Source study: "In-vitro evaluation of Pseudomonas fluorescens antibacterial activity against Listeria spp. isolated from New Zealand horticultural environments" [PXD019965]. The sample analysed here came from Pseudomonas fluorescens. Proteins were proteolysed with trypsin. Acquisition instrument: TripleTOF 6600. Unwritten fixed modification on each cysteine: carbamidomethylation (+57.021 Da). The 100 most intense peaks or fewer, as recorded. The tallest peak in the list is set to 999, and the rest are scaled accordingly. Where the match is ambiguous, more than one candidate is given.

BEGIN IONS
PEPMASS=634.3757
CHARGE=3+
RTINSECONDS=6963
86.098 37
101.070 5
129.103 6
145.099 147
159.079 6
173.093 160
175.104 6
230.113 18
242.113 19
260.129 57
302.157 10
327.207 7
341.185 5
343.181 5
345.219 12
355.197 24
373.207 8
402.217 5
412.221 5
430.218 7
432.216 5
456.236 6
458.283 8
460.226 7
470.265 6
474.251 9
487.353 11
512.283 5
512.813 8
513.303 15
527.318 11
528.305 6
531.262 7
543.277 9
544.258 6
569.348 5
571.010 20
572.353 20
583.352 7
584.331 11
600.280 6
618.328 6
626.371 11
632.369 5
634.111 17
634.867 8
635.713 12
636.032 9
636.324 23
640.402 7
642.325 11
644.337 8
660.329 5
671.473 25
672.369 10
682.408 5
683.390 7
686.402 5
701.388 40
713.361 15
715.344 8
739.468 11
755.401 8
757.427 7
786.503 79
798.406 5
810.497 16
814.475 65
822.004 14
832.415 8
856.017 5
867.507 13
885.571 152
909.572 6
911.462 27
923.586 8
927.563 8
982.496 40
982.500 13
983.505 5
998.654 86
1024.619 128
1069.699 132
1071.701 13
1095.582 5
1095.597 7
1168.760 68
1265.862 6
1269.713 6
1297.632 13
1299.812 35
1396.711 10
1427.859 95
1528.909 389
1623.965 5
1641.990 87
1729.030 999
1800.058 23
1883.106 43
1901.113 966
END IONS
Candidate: TASITGAMVALVDALKVIK [0.99]
Modified residues: none; Chemical formula: C85H153N21O25S; Error: -0.8 ppm; Backbone bonds with an ion: 13 of 18; Source protein: Ribonuclease PH (rph, Q3K4M0); Residues: 128-146; Observed mass: 1900.105 Da
Peaks accounted for:
ion	m/z
immonium L/I	86.098
y(1)-H2O	129.103
a(2)	145.099
b(2)	173.093
int(TGA)	230.113
b(3)-H2O	242.113
b(4)-H2O	355.197
b(4)	373.207
b(5)-H2O	456.236
b(5)	474.251
y(4)	487.353
y(6)	671.473
b(8)-H2O	715.344
y(7)	786.503
b(9)	832.415
y(17)-H2O(2+)	856.017
y(8)	885.571
y(9)	998.654
y(10)	1069.699
y(11)	1168.760
y(12)	1299.812
y(14)	1427.859
y(15)	1528.909
y(16)-H2O	1623.965
y(16)	1641.990
y(17)	1729.030
y(18)	1800.058
prec	1901.113